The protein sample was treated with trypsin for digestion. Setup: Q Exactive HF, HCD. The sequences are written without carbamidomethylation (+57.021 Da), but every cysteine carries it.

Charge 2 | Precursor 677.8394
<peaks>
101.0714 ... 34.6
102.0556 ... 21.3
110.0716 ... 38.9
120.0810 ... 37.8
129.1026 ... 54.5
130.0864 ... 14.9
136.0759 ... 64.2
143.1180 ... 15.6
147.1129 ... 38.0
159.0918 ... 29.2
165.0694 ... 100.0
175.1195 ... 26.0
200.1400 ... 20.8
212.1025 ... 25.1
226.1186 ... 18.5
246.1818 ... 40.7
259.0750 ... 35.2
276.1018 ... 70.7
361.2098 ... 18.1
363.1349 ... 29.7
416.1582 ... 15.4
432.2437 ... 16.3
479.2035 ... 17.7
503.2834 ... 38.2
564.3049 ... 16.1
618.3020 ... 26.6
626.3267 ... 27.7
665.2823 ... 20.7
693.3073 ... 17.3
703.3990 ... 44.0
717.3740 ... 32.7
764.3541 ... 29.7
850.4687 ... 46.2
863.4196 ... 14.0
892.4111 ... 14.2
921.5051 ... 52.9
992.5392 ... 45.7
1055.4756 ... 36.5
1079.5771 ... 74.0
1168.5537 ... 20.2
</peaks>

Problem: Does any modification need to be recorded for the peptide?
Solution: Yes. On the peptide: oxidation on M1.

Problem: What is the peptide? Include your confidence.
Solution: M(+15.99)QSAAFSIAADVK
ID confidence: 99%
Could also be: none in contention

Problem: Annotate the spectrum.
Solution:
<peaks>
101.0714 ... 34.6 Q immonium
102.0556 ... 21.3 n/a
110.0716 ... 38.9 n/a
120.0810 ... 37.8 F immonium
129.1026 ... 54.5 y1-H2O
130.0864 ... 14.9 y1-NH3
136.0759 ... 64.2 n/a
143.1180 ... 15.6 n/a
147.1129 ... 38.0 y1
159.0918 ... 29.2 n/a
165.0694 ... 100.0 n/a
175.1195 ... 26.0 n/a
200.1400 ... 20.8 n/a
212.1025 ... 25.1 b2-CH4SO
226.1186 ... 18.5 n/a
246.1818 ... 40.7 y2
259.0750 ... 35.2 b2-NH3
276.1018 ... 70.7 b2
361.2098 ... 18.1 y3
363.1349 ... 29.7 b3
416.1582 ... 15.4 b4-H2O
432.2437 ... 16.3 y4
479.2035 ... 17.7 n/a
503.2834 ... 38.2 y5
564.3049 ... 16.1 n/a
618.3020 ... 26.6 n/a
626.3267 ... 27.7 n/a
665.2823 ... 20.7 n/a
693.3073 ... 17.3 n/a
703.3990 ... 44.0 y7
717.3740 ... 32.7 n/a
764.3541 ... 29.7 n/a
850.4687 ... 46.2 y8
863.4196 ... 14.0 n/a
892.4111 ... 14.2 n/a
921.5051 ... 52.9 y9
992.5392 ... 45.7 y10
1055.4756 ... 36.5 n/a
1079.5771 ... 74.0 y11
1168.5537 ... 20.2 n/a
</peaks>

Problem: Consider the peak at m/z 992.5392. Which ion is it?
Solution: Peak at m/z 992.5392, assigned y10: the last 10 residues (AAFSIAADVK), charge 1+.

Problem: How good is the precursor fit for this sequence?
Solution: The theoretical value, m/z 677.8372, yields a relative error of +3.2 ppm.